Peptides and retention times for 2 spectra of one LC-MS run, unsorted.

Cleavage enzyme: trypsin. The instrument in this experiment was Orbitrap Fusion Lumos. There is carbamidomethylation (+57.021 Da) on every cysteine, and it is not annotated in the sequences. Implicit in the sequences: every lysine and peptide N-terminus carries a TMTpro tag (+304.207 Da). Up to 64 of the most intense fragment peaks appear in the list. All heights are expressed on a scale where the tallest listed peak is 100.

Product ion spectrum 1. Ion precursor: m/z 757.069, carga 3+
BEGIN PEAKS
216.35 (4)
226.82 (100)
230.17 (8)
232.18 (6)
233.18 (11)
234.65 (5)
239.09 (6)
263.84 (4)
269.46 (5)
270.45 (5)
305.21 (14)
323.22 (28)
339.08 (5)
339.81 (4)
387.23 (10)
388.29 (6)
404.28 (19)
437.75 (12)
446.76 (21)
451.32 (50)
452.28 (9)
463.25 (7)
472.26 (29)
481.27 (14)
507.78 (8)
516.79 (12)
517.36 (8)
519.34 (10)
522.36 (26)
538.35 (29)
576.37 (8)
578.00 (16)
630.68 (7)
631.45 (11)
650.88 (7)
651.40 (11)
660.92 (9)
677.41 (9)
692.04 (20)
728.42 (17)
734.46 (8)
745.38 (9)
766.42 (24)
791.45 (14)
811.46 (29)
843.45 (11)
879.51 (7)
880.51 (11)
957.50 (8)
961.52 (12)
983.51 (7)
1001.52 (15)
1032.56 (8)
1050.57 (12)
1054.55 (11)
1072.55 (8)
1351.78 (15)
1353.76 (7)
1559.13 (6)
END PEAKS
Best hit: TLGTNTSAFAGTDW[+3.9949]SK
Confidence: 90%
Labelled peaks:
451.32  y1 +K
538.35  y2 +S
728.42  y3 +W[+3.9949]
843.45  y4 +D
1001.52  y6 +GT
1072.55  y7 +A
519.34  b2 +TL
576.37  b3 +G
677.41  b4 +T
791.45  b5 +N
1050.57  b8 +TSA
983.51  y6-H2O
1054.55  y7-H2O
961.52  b7-H2O
1032.56  b8-H2O
305.21  cleaved tag
RT (min): 68.2

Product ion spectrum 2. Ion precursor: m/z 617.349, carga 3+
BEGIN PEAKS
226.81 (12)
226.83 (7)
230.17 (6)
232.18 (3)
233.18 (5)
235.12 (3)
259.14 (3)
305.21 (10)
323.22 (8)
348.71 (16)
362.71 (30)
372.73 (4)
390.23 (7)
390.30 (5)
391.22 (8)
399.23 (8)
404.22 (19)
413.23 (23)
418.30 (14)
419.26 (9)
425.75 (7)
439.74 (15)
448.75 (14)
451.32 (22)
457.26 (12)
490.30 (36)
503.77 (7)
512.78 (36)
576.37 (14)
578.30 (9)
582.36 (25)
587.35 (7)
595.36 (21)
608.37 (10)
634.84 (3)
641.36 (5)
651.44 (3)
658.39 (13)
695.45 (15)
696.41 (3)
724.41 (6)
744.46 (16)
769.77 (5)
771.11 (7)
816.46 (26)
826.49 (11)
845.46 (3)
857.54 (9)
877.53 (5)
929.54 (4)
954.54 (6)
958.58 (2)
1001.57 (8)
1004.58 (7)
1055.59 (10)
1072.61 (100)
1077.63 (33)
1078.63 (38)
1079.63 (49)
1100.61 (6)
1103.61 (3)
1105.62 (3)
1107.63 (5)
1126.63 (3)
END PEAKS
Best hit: NAPHTAQMLMK
Confidence: 99%
Labelled peaks:
451.32  y1 +K
582.36  y2 +M
695.45  y3 +L
826.49  y4 +M
954.54  y5 +Q
1126.63  y7 +TA
419.26  b1 +N
490.30  b2 +A
587.35  b3 +P
724.41  b4 +H
362.71  b4++
413.23  b5++ +T
448.75  b6++ +A
512.78  b7++ +Q
578.30  b8++ +M
634.84  b9++ +L
404.22  b5-H2O++
439.74  b6-H2O++
503.77  b7-H2O++
305.21  cleaved tag
RT (min): 54.0